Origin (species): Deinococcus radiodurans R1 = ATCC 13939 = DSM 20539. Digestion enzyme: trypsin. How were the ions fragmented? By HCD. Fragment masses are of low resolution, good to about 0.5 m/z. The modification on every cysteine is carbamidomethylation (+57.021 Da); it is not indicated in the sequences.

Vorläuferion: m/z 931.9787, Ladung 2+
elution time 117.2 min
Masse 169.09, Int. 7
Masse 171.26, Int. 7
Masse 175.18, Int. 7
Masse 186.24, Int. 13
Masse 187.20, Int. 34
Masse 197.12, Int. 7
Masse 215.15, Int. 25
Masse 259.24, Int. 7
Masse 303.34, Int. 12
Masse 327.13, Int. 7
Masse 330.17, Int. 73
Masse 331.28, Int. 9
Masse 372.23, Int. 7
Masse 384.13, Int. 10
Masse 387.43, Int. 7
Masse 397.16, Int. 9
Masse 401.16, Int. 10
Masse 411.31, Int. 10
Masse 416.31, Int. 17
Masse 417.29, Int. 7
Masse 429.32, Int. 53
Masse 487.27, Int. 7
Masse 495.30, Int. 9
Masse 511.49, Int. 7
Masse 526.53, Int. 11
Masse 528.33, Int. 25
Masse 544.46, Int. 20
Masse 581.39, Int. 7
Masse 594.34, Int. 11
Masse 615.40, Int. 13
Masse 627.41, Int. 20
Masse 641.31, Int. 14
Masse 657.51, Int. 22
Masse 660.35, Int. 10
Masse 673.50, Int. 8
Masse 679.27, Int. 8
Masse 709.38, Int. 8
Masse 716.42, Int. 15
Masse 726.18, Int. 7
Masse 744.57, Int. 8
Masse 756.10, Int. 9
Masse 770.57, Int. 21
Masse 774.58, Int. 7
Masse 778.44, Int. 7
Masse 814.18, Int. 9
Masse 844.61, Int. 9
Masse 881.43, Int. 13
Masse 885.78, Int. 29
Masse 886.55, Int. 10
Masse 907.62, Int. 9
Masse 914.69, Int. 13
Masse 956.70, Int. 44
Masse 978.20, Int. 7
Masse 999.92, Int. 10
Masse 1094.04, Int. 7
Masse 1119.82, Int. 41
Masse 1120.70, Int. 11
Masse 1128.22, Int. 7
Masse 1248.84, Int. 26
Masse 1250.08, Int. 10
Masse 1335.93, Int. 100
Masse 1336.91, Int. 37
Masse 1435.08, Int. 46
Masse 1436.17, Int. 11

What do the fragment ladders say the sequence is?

The 2+ precursor ion, m/z 931.9787, has neutral mass 1861.943 Da.

In the y series, reading runs from the C-terminus and begins at water plus a proton (19.018):
y1 175.18: +156.16 = R
y 303.34: +128.16 = a gap that may be K/Q, or A + G (this step gives no order)
y 416.31: +112.97 = L/I
y 544.46: +128.15 = K/Q
y 657.51: +113.05 = L/I
y 770.57: +113.06 = L/I
y 885.78: +115.21 = D
y 956.70: +70.92 = A
y 1119.82: +163.12 = Y
y 1248.84: +129.02 = E
y 1335.93: +87.09 = S
y 1435.08: +99.15 = V
The gap from the last y ion to the whole peptide (MH+) is 427.87, which corresponds to residues left unassigned

b series, read from the N-terminus, beginning at a proton (1.007):
b2 215.15: +214.14 = a gap that may be D + V, or L/I + T (this step gives no order)
b3 330.17: +115.02 = D
b4 429.32: +99.15 = V
b5 528.33: +99.01 = V
b6 615.40: +87.07 = S
b7 744.57: +129.17 = E
b8 907.62: +163.05 = Y

These steps get as far as <214.14>DVVSEYADLL(K/Q)L<128.16>R, leaving the gaps open. Read L as L or I.

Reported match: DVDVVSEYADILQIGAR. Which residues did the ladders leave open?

- DV: calculated 214.095, observed 214.14
- GA: calculated 128.059, observed 128.16
The whole peptide comes to 1861.942 Da, against 1861.943 measured.

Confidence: 0.99
Ion assignments: {"175.18": "y1", "187.20": "a2", "197.12": "b2-H2O", "215.15": "b2", "303.34": "y3", "330.17": "b3", "411.31": "b4-H2O", "416.31": "y4", "417.29": "y4 iso1", "429.32": "b4", "526.53": "y5-H2O", "528.33": "b5", "544.46": "y5", "615.40": "b6", "657.51": "y6", "716.42": "a7", "744.57": "b7", "770.57": "y7", "885.78": "y8", "907.62": "b8", "956.70": "y9", "1119.82": "y10", "1120.70": "y10 iso1", "1248.84": "y11", "1335.93": "y12", "1336.91": "y12 iso1", "1435.08": "y13", "1436.17": "y13 iso1"}